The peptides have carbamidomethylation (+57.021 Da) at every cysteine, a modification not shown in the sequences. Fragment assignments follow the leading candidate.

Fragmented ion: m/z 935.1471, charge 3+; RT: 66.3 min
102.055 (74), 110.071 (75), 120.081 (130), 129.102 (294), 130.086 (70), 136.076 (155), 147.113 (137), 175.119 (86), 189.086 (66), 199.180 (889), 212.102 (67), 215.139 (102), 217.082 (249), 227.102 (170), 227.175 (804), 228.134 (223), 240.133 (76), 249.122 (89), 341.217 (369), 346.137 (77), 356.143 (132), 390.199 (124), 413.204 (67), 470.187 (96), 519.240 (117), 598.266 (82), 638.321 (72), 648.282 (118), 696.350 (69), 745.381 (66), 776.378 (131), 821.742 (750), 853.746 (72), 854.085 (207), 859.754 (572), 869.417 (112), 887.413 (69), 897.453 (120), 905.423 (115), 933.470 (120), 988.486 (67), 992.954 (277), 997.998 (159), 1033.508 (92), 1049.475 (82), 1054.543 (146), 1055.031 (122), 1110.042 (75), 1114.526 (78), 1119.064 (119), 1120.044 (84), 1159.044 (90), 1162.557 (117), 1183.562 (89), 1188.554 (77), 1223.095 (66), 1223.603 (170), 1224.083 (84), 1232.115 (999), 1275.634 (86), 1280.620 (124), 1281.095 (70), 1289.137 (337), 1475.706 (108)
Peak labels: 147.11 [y1 +K] | 390.20 [y3 +NE] | 519.24 [y4 +E] | 648.28 [y5 +E] | 776.38 [y6 +K] | 905.42 [y7 +E] | 1033.51 [y8 +K] | 1162.56 [y9 +E] | 1275.63 [y10 +I] | 638.32 [y10++] | 1475.71 [y12 +AE] | 869.42 [y14++ +YV] | 933.47 [y15++ +K] | 998.00 [y16++ +E] | 1054.54 [y17++ +I] | 1119.06 [y18++ +E] | 1183.56 [y19++ +E] | 1232.12 [y20++ +P] | 821.74 [y20+++] | 1289.14 [y21++ +N] | 859.75 [y21+++] | 897.45 [y22+++ +L] | 227.18 [b2 +IL] | 341.22 [b3 +N] | 696.35 [b6 +PEE] | 129.10 [y1-H2O] | 130.09 [y1-NH3] | 887.41 [y7-H2O] | 1110.04 [y18-H2O++] | 1223.10 [y20-H2O++] | 1223.60 [y20-NH3++] | 1280.62 [y21-NH3++] | 199.18 [a2] | 212.10 [int NP] | 227.10 [int PE] | 228.13 [int LN] | 356.14 [int PEE] | 470.19 [int NPEE] | 598.27 [int PEEIE] | 102.06 [imm. E] | 136.08 [imm. Y]
Best hit: ILNPEEIEKYVAEIEKEKEENEK
Confidence: almost certain, 99%
Modified residues: none; Monoisotopic mass: 2802.4175 Da; Error: +0.7 ppm; Order taken from the database: Y10-V11, A12-E13, N21-E22

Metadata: The sample analysed here came from Homo sapiens. Recorded for this sample: material: ejaculated spermatozoa. Proteolysis was carried out with trypsin. Fragmentation was carried out by HCD.